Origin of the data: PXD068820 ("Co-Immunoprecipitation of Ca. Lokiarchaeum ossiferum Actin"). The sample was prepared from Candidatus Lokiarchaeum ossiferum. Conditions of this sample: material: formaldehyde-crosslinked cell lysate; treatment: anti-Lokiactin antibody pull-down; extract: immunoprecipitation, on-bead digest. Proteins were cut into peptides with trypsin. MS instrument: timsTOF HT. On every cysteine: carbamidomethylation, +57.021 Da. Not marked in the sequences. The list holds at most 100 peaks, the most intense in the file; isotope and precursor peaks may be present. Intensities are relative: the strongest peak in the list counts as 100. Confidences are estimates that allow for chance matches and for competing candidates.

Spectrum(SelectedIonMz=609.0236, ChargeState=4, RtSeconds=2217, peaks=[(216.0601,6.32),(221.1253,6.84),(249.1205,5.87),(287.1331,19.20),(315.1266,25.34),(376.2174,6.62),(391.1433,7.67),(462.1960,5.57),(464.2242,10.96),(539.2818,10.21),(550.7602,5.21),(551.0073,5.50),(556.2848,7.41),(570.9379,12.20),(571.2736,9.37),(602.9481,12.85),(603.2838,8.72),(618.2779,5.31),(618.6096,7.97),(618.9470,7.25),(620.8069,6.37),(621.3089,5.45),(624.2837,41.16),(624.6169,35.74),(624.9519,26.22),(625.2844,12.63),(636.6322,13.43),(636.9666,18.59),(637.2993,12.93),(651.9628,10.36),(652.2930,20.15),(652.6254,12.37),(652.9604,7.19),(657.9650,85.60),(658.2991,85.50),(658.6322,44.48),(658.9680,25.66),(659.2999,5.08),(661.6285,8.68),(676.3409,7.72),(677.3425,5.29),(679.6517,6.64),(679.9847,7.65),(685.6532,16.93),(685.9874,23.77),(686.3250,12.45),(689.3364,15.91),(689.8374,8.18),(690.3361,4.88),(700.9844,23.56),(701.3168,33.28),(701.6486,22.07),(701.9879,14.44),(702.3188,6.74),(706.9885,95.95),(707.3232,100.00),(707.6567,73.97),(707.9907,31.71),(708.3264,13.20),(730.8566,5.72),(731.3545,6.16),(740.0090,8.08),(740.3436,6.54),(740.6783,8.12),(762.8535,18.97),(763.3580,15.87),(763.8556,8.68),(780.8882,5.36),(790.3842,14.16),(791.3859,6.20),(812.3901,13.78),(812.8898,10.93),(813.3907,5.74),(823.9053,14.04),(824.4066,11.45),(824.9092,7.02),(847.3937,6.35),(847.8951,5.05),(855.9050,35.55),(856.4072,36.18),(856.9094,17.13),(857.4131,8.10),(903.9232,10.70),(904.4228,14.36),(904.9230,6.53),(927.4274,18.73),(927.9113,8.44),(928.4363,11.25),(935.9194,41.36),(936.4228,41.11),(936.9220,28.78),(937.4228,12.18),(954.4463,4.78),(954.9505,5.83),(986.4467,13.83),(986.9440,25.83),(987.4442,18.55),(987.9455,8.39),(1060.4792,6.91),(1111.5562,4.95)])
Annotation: 707.3232: y17+++ M+1 | 706.9885: y17+++ | 657.9650: y16+++ | 658.2991: y16+++ M+1 | 707.6567: y17+++ M+2 | 658.6322: y16+++ M+2 | 935.9194: y15++ | 624.2837: y15+++ | 936.4228: y15++ M+1 | 856.4072: y14++ M+1 | 624.6169: y15+++ M+1 | 855.9050: y14++ | 707.9907: y17+++ M+3 | 936.9220: y15++ M+2 | 624.9519: y15+++ M+2 | 986.9440: y16++ M+1 | 658.9680: y16+++ M+3 | 315.1266: b3 | 287.1331: a3 | 762.8535: y12++ | 987.4442: y16++ M+2 | 856.9094: y14++ M+2 | 689.3364: y11++ | 763.3580: y12++ M+1 | 904.4228: y15-CH4SO++ M+1 | 790.3842: y6 | 823.9053: y14-CH4SO++ | 986.4467: y16++ | 812.3901: y13++ | 625.2844: y15+++ M+3 | 570.9379: y14+++ | 937.4228: y15++ M+3 | 824.4066: y14-CH4SO++ M+1 | 464.2242: y7++ | 812.8898: y13++ M+1 | 903.9232: y15-CH4SO++ | 539.2818: y4 | 571.2736: y14+++ M+1 | 763.8556: y12++ M+2 | 987.9455: y16++ M+3 | 689.8374: y11++ M+1 | 740.6783: y18+++ M+2 | 857.4131: y14++ M+3 | 740.0090: y18+++ | 676.3409: y5 | 556.2848: y9++ | 824.9092: y14-CH4SO++ M+2 | 376.2174: y3 | 740.3436: y18+++ M+1 | 904.9230: y15-CH4SO++ M+2 | 620.8069: y10++ | 847.3937: y14-NH3++ | 216.0601: b2 | 791.3859: y6 M+1 | 731.3545: y12-CH4SO++ M+1 | 954.9505: y16-CH4SO++ M+1 | 813.3907: y13++ M+2 | 730.8566: y12-CH4SO++ | 462.1960: b4 | 621.3089: y10++ M+1 | 677.3425: y5 M+1 | 847.8951: y14-NH3++ M+1 | 1111.5562: y9 | 690.3361: y11++ M+2 | 954.4463: y16-CH4SO++
ID: (+43.01)-GDVFTCSVM(+15.99)HEALHNHYTQK
Assignment confidence: likely
Could also be: none
Observed mass: 2432.065 Da